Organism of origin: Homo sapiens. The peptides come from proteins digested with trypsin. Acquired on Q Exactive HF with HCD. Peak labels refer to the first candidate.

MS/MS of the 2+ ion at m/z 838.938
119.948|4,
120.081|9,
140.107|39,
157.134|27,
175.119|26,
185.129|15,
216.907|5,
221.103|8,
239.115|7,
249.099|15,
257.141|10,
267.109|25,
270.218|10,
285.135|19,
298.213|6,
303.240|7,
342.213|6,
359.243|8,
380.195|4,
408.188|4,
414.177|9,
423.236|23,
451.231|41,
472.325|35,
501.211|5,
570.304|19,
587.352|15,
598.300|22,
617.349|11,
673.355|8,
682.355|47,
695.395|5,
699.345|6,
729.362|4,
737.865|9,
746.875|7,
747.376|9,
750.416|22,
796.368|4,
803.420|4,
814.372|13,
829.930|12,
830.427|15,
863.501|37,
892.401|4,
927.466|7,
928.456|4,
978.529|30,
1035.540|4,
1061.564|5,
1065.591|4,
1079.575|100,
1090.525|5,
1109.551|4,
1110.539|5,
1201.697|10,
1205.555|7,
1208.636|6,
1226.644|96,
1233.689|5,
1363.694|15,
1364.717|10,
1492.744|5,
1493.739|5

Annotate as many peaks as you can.
y1 (175.119), y2 (359.243), y3 (472.325), y4 (587.352), y5 (750.416), y6 (863.501), y7 (978.529), y8 (1079.575), y9 (1226.644), y10 (1363.694), y10^2+ (682.355), y11 (1492.744), y11^2+ (746.875), y12^2+ (803.420), b2 (185.129), b4 (451.231), b5 (598.300), b6 (699.345), b7 (814.372), b8 (927.466), b9 (1090.525), b10 (1205.555), y2-17 (342.213), y8-18 (1061.564), y9-18 (1208.636), y10-18^2+ (673.355), y11-18^2+ (737.865), b7-18 (796.368), a2 (157.134), a4 (423.236), a5 (570.304), parent-18^2+ (829.930), parent-17^2+ (830.427), EH-28 internal (239.115), EH-18 internal (249.099), HF-28 internal (257.141), EH internal (267.109), IK[Propionyl]-28 internal (270.218), HF internal (285.135), IK[Propionyl] internal (298.213), LEH internal (380.195), EHF internal (414.177), HFTD internal (501.211), immonium F (120.081), y11^2+ iso1 (747.376), y11 iso1 (1493.739)

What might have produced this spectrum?
1) ALEHFTDLYDIK[Propionyl]R (confidence 90%)

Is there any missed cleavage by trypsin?
No missed sites.